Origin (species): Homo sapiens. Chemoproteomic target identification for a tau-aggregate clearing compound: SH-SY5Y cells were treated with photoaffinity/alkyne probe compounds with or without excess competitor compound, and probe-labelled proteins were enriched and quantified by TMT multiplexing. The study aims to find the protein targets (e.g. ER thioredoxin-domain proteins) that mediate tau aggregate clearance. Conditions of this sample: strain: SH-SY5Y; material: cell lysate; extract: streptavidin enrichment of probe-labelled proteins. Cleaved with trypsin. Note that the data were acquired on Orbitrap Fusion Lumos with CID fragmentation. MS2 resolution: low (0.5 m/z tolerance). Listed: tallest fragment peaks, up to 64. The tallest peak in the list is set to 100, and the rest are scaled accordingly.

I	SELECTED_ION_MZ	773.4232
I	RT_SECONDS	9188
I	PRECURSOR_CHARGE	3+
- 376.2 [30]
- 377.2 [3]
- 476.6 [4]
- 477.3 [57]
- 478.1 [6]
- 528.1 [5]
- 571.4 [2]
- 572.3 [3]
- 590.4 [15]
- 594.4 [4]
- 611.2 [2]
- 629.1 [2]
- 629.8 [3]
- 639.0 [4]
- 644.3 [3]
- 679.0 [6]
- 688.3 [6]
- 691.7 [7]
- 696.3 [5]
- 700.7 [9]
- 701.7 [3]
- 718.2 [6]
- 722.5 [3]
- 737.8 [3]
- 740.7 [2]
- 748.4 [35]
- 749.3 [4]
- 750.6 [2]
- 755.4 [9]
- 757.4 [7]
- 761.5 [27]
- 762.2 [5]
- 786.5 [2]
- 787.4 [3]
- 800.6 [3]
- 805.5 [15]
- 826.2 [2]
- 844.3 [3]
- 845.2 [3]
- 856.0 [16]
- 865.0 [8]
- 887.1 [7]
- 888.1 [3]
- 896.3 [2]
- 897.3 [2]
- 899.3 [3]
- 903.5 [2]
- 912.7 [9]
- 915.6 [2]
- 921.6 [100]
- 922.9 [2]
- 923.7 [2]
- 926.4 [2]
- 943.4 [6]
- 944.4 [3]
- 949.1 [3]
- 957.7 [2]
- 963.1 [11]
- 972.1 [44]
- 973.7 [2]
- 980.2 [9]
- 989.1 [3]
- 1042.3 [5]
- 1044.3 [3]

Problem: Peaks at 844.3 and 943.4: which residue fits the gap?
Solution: Spacing 99.1 -> valine (V), residue mass 99.1.

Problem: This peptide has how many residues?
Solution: 18 residues long.

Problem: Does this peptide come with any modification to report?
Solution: Yes, this peptide has a TMT 6/10/11-plex tag on K18.

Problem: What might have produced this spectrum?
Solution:
  VNQWTTNVVEQTLSQLTK[+229.1629] (confidence 99%)

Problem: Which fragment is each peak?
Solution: b16++ = 921.6; y2 = 477.3; b17++ = 972.1; b13-H2O++ = 748.4; y1 = 376.2; b15-H2O++ = 856.0; y3 = 590.4; y5 = 805.5; b17-H2O++ = 963.1; b16-H2O++ = 912.7; b12++ = 700.7; y15-H2O++ = 980.2; b15++ = 865.0; b8 = 943.4; y2 isotope = 478.1; b4 = 528.1; b7 = 844.3; b8 isotope = 944.4; y1 isotope = 377.2; y5-H2O = 787.4

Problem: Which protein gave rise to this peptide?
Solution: Dynein light chain Tctex-type 1 (DYNLT1, P63172), residues 39 to 56.

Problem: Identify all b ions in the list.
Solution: b4, b7, b8, b12, b15, b16 and b17.